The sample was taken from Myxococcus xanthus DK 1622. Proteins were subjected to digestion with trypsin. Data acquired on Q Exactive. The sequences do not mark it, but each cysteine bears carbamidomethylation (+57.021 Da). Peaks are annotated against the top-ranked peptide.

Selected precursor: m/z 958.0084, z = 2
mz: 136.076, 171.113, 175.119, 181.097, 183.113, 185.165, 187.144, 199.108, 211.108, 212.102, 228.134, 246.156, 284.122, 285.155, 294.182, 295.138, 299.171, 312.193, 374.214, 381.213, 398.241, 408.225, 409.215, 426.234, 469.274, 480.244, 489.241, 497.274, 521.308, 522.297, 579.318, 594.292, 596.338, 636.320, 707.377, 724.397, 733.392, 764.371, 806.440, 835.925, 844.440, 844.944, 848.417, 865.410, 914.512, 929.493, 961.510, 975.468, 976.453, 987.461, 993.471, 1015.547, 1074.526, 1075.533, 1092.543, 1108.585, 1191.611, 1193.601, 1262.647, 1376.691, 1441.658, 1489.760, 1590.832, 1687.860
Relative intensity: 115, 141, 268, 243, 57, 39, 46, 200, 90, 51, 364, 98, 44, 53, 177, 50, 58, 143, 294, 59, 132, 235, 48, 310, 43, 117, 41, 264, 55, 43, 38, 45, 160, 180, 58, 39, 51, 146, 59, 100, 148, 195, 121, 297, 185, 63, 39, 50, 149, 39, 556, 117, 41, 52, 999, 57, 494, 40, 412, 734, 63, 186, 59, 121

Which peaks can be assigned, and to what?
175.119 -> y1, 246.156 -> y2, 374.214 -> y3, 489.241 -> y4, 764.371 -> y6, 865.410 -> y7, 993.471 -> y8, 1092.543 -> y9, 1191.611 -> y10, 1262.647 -> y11, 1376.691 -> y12, 1489.760 -> y13, 1590.832 -> y14, 1687.860 -> y15, 844.440 -> y15²⁺, 228.134 -> b2, 426.234 -> b4, 724.397 -> b7, 975.468 -> y8-H2O, 976.453 -> y8-NH3, 1074.526 -> y9-H2O, 835.925 -> y15-NH3²⁺, 211.108 -> b2-NH3, 408.225 -> b4-H2O, 521.308 -> b5-H2O, 522.297 -> b5-NH3, 707.377 -> b7-NH3, 806.440 -> b8-NH3, 398.241 -> a4, 171.113 -> int(AV), 181.097 -> int(PT-H2O), 199.108 -> int(PT), 212.102 -> int(NP), 285.155 -> int(NAV), 294.182 -> int(PTL-H2O), 299.171 -> int(LNA), 312.193 -> int(PTL), 497.274 -> int(PTLNA), 596.338 -> int(PTLNAV), 844.944 -> y15²⁺ iso1, 1075.533 -> y9-H2O iso1

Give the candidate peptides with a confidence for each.
LNPTLNAVVQTQFDQAR (confidence 0.99)

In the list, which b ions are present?
b2, b4 and b7.